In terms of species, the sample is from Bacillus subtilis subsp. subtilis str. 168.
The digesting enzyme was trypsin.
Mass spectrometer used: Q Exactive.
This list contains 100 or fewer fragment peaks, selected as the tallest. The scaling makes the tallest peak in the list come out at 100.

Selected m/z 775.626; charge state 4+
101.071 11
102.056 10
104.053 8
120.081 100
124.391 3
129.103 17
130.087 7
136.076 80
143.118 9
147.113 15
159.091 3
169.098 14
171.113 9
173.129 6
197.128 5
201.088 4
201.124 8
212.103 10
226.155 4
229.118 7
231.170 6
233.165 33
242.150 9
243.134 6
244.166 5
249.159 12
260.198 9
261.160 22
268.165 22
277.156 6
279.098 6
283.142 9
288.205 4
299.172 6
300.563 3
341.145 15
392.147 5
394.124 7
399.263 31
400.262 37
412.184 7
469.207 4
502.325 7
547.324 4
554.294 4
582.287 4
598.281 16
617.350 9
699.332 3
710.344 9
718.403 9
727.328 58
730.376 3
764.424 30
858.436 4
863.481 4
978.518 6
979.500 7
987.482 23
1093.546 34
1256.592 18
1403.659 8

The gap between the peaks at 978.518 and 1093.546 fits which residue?
They sit 115.028 apart, and that matches aspartate (D) (residue mass 115.027).

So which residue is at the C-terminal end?
Residue: lysine (K).

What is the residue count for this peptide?
Number of residues: 27.

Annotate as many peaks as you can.
101.071 imm. Q | 102.056 imm. E | 120.081 imm. F | 129.103 y1-H2O | 130.087 y1-NH3 | 136.076 imm. Y | 143.118 internal-GL-CO | 147.113 y1 | 171.113 internal-GL | 201.088 internal-EA | 212.103 internal-PN | 226.155 internal-PK | 233.165 a2 | 242.150 internal-LQ | 243.134 internal-EL | 260.198 y2 | 261.160 b2 | 279.098 internal-YD | 299.172 internal-GLQ | 341.145 internal-EPN | 392.147 internal-FDE | 394.124 internal-YDD | 412.184 internal-AEPN | 469.207 internal-PNEAG | 502.325 y4 | 582.287 internal-PNEAGL | 598.281 internal-PKGDEA | 617.350 y5 | 764.424 y6 | 858.436 b8 | 978.518 y8 | 987.482 b9 | 1093.546 y9

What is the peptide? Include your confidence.
IFPKGDEAEPNEAGLQFYDDVFDELLK
Probability: 0.99

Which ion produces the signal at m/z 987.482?
At m/z 987.482: b9, corresponding to the first 9 residues (IFPKGDEAE), charge 1+.

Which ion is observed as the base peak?
That's imm. F at m/z 120.081, in other words the immonium ion of phenylalanine.

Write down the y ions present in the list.
y1, y2, y4, y5, y6, y8 and y9.